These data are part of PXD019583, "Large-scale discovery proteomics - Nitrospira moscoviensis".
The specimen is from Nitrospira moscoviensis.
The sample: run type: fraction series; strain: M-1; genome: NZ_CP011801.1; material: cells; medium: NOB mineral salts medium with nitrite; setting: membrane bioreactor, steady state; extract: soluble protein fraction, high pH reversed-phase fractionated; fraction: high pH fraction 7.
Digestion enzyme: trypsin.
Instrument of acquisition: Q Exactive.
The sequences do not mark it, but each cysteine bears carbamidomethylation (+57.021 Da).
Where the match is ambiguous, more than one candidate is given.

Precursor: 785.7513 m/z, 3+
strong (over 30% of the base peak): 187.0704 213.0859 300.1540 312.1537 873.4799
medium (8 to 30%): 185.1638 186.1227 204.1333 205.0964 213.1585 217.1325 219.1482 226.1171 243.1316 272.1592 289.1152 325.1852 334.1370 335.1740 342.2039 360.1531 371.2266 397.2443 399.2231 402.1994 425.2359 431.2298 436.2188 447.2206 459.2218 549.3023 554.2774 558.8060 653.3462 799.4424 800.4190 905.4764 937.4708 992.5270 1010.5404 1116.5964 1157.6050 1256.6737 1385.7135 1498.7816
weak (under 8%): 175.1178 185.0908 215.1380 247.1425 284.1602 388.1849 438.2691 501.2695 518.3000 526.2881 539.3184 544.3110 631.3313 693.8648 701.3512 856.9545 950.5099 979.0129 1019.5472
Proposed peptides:
1. GELVFPDVIEVFHPQVITMGK: 99%
Modified residues: none | Elemental formula: C110H171N25O30S | Explained intensity: 79% | Bonds covered: 16 of 20 | Protein: Pyruvate:ferredoxin oxidoreductase gamma subunit (porC, A0A0K2G9G6) | Species: Nitrospira moscoviensis
Labelled peaks:
mz,ion
204.13,y2+
335.17,y3+
436.22,y4+
549.30,y5+
873.48,y8+
1010.54,y9+
1157.61,y10+
1256.67,y11+
1385.71,y12+
1498.78,y13+
799.44,y14++
856.95,y15++
905.48,y16++
979.01,y17++
187.07,b2+
300.15,b3+
399.22,b4+
186.12,y2-H2O+
992.53,y9-H2O+
1019.55,y18-H2O++
272.16,a3+
371.23,a4+
185.09,PD-CO internal
185.16,LV-CO internal
213.09,PD internal
213.16,LV internal
215.14,IT internal
219.15,VF-CO internal
226.12,PQ internal
243.13,EL internal
247.14,VF internal
312.15,PDV internal
325.19,PQV internal
360.15,FPD internal
425.24,PDVI internal
438.27,PQVI internal
459.22,VFPD internal
539.32,PQVIT internal
554.28,PDVIE internal
653.35,PDVIEV internal